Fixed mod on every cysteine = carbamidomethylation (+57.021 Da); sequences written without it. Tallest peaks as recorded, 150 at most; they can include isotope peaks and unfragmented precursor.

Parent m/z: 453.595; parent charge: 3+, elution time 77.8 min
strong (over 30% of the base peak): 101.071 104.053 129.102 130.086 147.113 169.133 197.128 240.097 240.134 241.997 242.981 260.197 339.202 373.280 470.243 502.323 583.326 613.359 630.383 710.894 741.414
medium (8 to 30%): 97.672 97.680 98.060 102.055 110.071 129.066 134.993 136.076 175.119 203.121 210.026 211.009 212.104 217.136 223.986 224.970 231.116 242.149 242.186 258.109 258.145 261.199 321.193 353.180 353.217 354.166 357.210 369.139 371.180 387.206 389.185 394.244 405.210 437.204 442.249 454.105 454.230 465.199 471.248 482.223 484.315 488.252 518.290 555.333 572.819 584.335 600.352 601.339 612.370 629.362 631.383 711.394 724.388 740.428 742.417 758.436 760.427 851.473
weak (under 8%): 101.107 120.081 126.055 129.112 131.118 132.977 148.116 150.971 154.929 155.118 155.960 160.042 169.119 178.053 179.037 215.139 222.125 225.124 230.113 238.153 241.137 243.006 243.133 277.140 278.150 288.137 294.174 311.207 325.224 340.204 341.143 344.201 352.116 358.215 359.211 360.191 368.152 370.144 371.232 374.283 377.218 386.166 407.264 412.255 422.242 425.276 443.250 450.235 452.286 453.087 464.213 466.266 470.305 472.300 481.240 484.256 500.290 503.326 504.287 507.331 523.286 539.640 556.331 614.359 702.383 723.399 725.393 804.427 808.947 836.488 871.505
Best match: EKVMLQQEILK
Est. probability: 99%
Elemental formula: C60H107N15O18S
Matched intensity: 46%
Bond coverage: 9 of 10
Stretches of unproven order: E1-K2
Marked peaks:
- y1, 147.113
- y2, 260.197
- y3, 373.280
- y4, 502.323
- y5, 630.383
- y6, 758.436
- b2, 258.145
- b3, 357.210
- b4, 488.252
- b5, 601.339
- y1-H2O, 129.102
- y1-NH3, 130.086
- y2-H2O, 242.186
- y4-H2O, 484.315
- y5-H2O, 612.370
- y5-NH3, 613.359
- y6-H2O, 740.428
- y6-NH3, 741.414
- b2-H2O, 240.134
- b3-H2O, 339.202
- b4-H2O, 470.243
- b5-H2O, 583.326
- a1, 102.055
- int. VML, 344.201
- int. KVM, 359.211
- int. QQE, 386.166
- imm Q, 101.071
- imm K, 101.107
- imm M, 104.053
- y1 isotope, 148.116
- b2-H2O isotope, 241.137
- y2 isotope, 261.199
- b3-H2O isotope, 340.204
- b3 isotope, 358.215
- y3 isotope, 374.283
- b4-H2O isotope, 471.248
- y4 isotope, 503.326
- b5-H2O isotope, 584.335
- y5-NH3 isotope, 614.359
- y5 isotope, 631.383
- y6-NH3 isotope, 742.417

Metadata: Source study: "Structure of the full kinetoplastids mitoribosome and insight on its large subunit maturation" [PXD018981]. The study's record names Leishmania tarentolae and Trypanosoma cruzi cruzi. Digestion protease: trypsin. Precursors were fragmented using HCD; instrument: Q Exactive.